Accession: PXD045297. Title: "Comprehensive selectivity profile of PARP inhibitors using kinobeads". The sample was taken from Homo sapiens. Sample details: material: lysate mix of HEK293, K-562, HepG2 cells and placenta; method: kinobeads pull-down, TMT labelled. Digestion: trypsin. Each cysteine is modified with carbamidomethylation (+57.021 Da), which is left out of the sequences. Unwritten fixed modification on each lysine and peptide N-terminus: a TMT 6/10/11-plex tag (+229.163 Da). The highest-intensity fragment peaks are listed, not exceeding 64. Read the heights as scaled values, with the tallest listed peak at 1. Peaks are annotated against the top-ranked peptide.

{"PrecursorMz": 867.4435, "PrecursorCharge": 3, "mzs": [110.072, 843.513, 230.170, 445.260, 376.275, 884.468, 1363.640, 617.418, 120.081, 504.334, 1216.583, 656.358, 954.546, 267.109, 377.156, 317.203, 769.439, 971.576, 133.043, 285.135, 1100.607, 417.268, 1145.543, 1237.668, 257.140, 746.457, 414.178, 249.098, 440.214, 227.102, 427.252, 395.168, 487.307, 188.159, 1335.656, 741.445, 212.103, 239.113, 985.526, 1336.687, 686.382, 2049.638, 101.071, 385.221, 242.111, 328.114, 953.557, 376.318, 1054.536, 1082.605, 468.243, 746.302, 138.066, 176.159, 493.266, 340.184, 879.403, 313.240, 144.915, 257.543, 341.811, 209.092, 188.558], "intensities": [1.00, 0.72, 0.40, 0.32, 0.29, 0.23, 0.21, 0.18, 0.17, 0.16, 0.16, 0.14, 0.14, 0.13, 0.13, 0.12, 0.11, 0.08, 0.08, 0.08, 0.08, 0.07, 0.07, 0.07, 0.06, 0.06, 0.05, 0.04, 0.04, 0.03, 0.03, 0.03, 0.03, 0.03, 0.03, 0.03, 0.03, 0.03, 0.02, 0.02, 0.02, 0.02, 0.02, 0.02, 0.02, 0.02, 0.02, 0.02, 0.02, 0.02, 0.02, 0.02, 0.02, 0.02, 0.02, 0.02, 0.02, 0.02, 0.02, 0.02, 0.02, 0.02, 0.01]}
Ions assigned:
y1	376.275
y2	504.334
y3	617.418
y4	746.457
y5	843.513
y6	971.576
y7	1100.607
y8	1237.668
b1	317.203
b2	445.260
b4	656.358
b5	769.439
b6	884.468
b7	985.526
b8	1145.543
b9	1216.583
b10	1363.640
b13++	879.403
y2-NH3	487.307
y6-H2O	953.557
y6-NH3	954.546
y7-H2O	1082.605
b2-H2O	427.252
a2	417.268
a5	741.445
a10	1335.656
PE-H2O internal	209.092
PN internal	212.103
PE internal	227.102
HE-CO internal	239.113
HE-H2O internal	249.098
FH-CO internal	257.140
HE internal	267.109
FH internal	285.135
PEL internal	340.184
HEQ-H2O internal	377.156
HEQ internal	395.168
FHE internal	414.178
PNLD internal	440.214
QPEL internal	468.243
imm. Q	101.071
imm. H	110.072
imm. F	120.081
imm. C(cam)	133.043
tag ion	230.170
Assignment: SQPNLDTCAFHEQPELQK
Confidence: almost certain, 99%
PTMs: only the fixed ones; Elemental formula: C107[13C]8H180N28[15N]2O36S; Mass error: -0.8 ppm; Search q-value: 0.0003